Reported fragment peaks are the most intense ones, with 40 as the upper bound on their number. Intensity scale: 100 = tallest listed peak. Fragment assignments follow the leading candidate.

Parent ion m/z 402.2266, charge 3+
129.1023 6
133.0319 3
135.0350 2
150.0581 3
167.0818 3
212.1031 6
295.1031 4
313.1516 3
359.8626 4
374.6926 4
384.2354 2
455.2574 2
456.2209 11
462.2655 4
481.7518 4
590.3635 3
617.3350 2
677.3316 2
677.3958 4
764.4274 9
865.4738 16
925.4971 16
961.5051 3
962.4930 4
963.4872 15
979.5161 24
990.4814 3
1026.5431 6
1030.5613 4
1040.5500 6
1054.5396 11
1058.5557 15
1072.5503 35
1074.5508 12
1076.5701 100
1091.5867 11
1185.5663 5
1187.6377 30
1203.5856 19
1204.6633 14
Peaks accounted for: 462.27: y4, 590.36: y5 +K, 677.40: y6 +S, 764.43: y7 +S, 865.47: y8 +T, 979.52: y9 +N, 1076.57: y10 +P, 961.51: y9-H2O, 962.49: y9-NH3, 481.75: y9-NH3++, 1058.56: y10-H2O, 1204.66: precursor, 212.10: int PN, 313.15: int PNT
First choice: KPNTSSKRSSL - 99%
PTMs: none
Precursor error: +0.7 ppm
Bond coverage: 7 of 10
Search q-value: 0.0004
From protein: GPI ethanolamine phosphate transferase, stabilizing subunit (PIGF, Q07326)
Residues: 63-73
Species: Homo sapiens
Measured neutral mass: 1203.658 Da

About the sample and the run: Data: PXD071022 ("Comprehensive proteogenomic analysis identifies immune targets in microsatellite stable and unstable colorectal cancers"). The sample analysed here came from Homo sapiens. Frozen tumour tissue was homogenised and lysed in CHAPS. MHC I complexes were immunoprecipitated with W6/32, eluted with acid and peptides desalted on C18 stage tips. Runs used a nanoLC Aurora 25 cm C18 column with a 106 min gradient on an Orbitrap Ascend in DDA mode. Sample conditions: material: primary tumor tissue (colon); clinical group: colorectal adenocarcinoma; extract: HLA class I peptides (W6/32 immunoprecipitation). Data were acquired on peptides that had not been treated with a protease. The peptides were measured on Orbitrap Ascend.